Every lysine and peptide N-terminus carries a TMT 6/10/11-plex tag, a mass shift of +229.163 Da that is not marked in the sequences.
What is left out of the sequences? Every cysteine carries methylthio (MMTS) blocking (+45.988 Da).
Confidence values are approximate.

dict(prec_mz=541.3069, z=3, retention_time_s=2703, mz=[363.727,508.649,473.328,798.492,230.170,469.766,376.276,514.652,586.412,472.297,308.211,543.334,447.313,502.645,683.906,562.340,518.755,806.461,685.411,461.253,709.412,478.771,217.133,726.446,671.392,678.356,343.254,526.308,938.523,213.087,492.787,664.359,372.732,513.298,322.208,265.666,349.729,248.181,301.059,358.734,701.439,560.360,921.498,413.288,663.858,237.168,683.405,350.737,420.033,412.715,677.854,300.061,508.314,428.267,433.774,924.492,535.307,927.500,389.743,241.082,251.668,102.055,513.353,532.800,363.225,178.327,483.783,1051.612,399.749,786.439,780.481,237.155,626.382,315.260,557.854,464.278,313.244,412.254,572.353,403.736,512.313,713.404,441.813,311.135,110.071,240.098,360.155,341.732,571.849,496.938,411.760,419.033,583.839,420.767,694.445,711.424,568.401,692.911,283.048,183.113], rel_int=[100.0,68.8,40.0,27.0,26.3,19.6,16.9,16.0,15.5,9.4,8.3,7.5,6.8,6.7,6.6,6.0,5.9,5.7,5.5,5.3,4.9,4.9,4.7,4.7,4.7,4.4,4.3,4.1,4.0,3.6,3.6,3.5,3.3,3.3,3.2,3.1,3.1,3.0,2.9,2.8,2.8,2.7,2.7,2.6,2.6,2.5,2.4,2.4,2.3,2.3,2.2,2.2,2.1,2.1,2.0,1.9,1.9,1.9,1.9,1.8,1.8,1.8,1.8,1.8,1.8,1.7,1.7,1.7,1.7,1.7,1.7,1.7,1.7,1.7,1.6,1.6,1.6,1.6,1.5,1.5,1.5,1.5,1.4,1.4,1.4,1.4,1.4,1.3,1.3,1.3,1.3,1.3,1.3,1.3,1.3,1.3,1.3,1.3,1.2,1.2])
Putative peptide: SRGLT[Phospho]PDLPK (near certain, 99%)
Modified residues: phosphorylation on T5
Elemental formula: C63[13C]8H123N16[15N]2O22P
Mass error: -1.1 ppm
Matched intensity: 63%
From protein: Microtubule-associated protein (Map4, A0A0G2JFH2)
Position in protein: 1074-1083
Measured neutral mass: 1620.899 Da
Order taken from the database: S1-R2
Assigned peaks: 363.727: b5-H3PO4++ | 508.649: precursor-H3PO4+++ | 473.328: y2 | 798.492: y5 | 230.170: tag ion | 469.766: b7-H3PO4++ | 376.276: y1 | 586.412: y3 | 518.755: b7++ | 726.446: b5-H3PO4 | 526.308: b8-H3PO4++ | 938.523: b7-H3PO4 | 213.087: int. PD | 513.298: b3-NH3 | 322.208: b4++ | 265.666: b3++ | 701.439: y4 | 237.168: y2++ | 412.715: b5++ | 535.307: precursor-H2O+++ | 1051.612: b8-H3PO4 | 399.749: y5++ | 780.481: y5-H2O | 237.155: b2++ | 626.382: b4-NH3 | 412.254: b6-H3PO4++ | 512.313: b3-H2O | 568.401: y3-H2O

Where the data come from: Sample: Mus musculus. Recorded for this sample: strain: C57BL/6J; material: quadriceps muscle; extract: TiO2 phosphopeptide enrichment (acetyl-lysine flow-through); sex: male; mixed groups: young, aged, aged + Corylin, pooled reference. Digestion was done with trypsin. Instrument | Orbitrap Fusion Lumos.